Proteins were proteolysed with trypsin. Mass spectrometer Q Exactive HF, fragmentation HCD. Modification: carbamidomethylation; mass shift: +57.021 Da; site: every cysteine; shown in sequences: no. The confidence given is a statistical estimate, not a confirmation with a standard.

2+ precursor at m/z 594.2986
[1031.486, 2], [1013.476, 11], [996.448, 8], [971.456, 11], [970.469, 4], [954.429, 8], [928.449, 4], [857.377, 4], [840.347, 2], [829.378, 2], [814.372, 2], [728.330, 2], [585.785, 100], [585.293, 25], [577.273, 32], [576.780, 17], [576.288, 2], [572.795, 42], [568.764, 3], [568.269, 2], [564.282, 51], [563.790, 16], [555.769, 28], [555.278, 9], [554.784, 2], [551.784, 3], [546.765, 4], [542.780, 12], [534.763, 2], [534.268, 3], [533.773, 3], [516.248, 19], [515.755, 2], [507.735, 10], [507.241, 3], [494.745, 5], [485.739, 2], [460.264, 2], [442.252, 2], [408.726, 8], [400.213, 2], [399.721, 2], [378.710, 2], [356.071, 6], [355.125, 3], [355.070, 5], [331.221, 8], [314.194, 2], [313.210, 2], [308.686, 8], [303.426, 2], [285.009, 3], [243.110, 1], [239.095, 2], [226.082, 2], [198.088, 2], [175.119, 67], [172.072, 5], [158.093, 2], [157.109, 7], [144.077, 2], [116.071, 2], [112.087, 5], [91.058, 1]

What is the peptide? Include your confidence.
(+43.01)-QAEAERERR
Match confidence: fairly confident, 85%
Close rivals: none

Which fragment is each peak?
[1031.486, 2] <none>, [1013.476, 11] <b8>, [996.448, 8] <b8-NH3>, [971.456, 11] <none>, [970.469, 4] <none>, [954.429, 8] <none>, [928.449, 4] <none>, [857.377, 4] <b7>, [840.347, 2] <b7-NH3>, [829.378, 2] <a7>, [814.372, 2] <none>, [728.330, 2] <b6>, [585.785, 100] <precursor-NH3^2>, [585.293, 25] <precursor-H2O^2>, [577.273, 32] <none>, [576.780, 17] <none>, [576.288, 2] <none>, [572.795, 42] <none>, [568.764, 3] <none>, [568.269, 2] <none>, [564.282, 51] <none>, [563.790, 16] <none>, [555.769, 28] <none>, [555.278, 9] <none>, [554.784, 2] <none>, [551.784, 3] <none>, [546.765, 4] <none>, [542.780, 12] <none>, [534.763, 2] <none>, [534.268, 3] <none>, [533.773, 3] <none>, [516.248, 19] <none>, [515.755, 2] <none>, [507.735, 10] <none>, [507.241, 3] <b8^2>, [494.745, 5] <none>, [485.739, 2] <none>, [460.264, 2] <y3>, [442.252, 2] <y3-H2O>, [408.726, 8] <y6^2>, [400.213, 2] <y6-NH3^2>, [399.721, 2] <y6-H2O^2>, [378.710, 2] <none>, [356.071, 6] <none>, [355.125, 3] <b3-NH3>, [355.070, 5] <none>, [331.221, 8] <y2>, [314.194, 2] <y2-NH3>, [313.210, 2] <y2-H2O>, [308.686, 8] <y4^2>, [303.426, 2] <none>, [285.009, 3] <none>, [243.110, 1] <b2>, [239.095, 2] <none>, [226.082, 2] <b2-NH3>, [198.088, 2] <none>, [175.119, 67] <y1>, [172.072, 5] <b1>, [158.093, 2] <y1-NH3>, [157.109, 7] <y1-H2O>, [144.077, 2] <a1>, [116.071, 2] <none>, [112.087, 5] <immonium R-NH3>, [91.058, 1] <none>